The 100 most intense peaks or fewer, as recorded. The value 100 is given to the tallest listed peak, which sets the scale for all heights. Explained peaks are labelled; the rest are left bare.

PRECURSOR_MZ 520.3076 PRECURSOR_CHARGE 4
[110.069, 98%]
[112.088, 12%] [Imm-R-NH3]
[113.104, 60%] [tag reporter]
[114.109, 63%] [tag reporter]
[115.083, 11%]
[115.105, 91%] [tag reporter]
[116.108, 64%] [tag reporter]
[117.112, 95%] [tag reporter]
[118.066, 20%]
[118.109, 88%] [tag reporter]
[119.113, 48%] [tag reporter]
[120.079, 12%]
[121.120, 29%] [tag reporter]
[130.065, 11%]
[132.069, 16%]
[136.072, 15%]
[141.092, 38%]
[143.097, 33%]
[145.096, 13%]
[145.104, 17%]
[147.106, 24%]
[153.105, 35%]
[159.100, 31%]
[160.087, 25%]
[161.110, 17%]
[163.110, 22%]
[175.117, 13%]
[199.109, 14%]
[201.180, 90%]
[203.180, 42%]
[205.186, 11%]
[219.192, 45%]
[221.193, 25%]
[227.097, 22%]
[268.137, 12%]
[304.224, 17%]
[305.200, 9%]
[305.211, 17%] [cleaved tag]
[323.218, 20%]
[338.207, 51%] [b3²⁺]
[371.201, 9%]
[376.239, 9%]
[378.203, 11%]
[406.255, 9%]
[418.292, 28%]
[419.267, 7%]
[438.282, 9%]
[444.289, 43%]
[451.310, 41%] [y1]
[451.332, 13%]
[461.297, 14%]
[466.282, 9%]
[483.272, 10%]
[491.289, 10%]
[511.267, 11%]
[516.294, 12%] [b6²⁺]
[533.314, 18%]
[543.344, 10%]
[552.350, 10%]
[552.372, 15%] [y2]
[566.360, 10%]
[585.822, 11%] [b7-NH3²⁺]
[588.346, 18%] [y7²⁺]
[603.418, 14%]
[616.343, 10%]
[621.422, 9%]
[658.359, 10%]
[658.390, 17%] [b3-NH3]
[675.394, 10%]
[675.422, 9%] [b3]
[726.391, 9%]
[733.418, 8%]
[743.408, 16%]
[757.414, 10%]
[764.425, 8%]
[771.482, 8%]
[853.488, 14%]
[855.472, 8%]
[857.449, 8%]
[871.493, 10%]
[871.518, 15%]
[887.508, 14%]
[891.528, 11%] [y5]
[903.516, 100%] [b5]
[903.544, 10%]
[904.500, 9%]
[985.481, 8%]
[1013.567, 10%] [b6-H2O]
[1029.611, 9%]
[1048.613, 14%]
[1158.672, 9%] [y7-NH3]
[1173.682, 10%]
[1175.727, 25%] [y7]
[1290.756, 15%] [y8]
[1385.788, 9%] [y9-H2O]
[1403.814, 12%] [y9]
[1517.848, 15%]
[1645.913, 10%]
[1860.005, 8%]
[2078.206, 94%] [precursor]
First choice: [+304.2054]-RVDLDQRPELTK[+304.2054]
Probability: 0.99
Not ruled out: n/a
Mods: an iTRAQ 8-plex tag on the N-terminus and an iTRAQ 8-plex tag on K12; Chemical formula: C76[13C]14H156N26[15N]2O27; Mass error: -4.4 ppm; Cleavages seen: 7 of 11; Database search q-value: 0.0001

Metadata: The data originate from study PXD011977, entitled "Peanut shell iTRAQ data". In terms of species, the sample is from Arachis hypogaea. The sample: run type: fraction series; material: shell; extract: high-pH reversed-phase peptide fraction; itraq channels: mixed treatment conditions. The enzyme used for digestion was trypsin. These spectra were measured on TripleTOF 5600.